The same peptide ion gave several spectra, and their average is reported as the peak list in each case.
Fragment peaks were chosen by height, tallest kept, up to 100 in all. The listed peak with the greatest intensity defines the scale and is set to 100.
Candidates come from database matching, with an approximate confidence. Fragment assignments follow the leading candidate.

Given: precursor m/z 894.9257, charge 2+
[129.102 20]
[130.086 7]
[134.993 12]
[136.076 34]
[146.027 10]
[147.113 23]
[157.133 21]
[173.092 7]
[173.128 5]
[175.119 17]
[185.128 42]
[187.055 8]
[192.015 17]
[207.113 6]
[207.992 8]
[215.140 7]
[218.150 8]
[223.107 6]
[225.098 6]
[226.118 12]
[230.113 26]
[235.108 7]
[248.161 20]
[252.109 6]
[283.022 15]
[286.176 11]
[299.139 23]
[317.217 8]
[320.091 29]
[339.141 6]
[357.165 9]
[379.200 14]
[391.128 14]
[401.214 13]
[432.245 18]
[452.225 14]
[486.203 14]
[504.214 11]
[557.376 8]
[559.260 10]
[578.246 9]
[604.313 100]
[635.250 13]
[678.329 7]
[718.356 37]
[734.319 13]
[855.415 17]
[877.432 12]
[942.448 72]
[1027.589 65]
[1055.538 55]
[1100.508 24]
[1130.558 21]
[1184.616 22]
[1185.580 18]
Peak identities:
604.313	y5
942.448	y8
1055.538	y9
185.128	b2
718.356	y6
320.091	internal TCD
147.113	y1
157.133	a2
129.102	y1-H2O
248.161	y2
855.415	y7
391.128	internal ATCD
452.225	internal ISHN
486.203	b5-H2O
379.200	y3
734.319	b7
635.250	b6
226.118	internal PQ
286.176	b3
504.214	b5
357.165	internal PQM
130.086	y1-NH3
173.092	internal AT
339.141	internal SHN
252.109	internal HN
225.098	internal SH
Candidates:
  LATCDMVISHNPQMTK, probability 99%
Formula: C74H125N21O24S3; Calculated mass: 1787.8368 Da; Protein match: Beta-1,6-galactofuranosyltransferase WbbI (wbbI, P37749); Protein's organism: Escherichia coli; Stretches of unproven order: L1-A2, C4-D5, P12-Q13

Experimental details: The sample analysed here came from Escherichia coli. MS2 fragmentation method: HCD.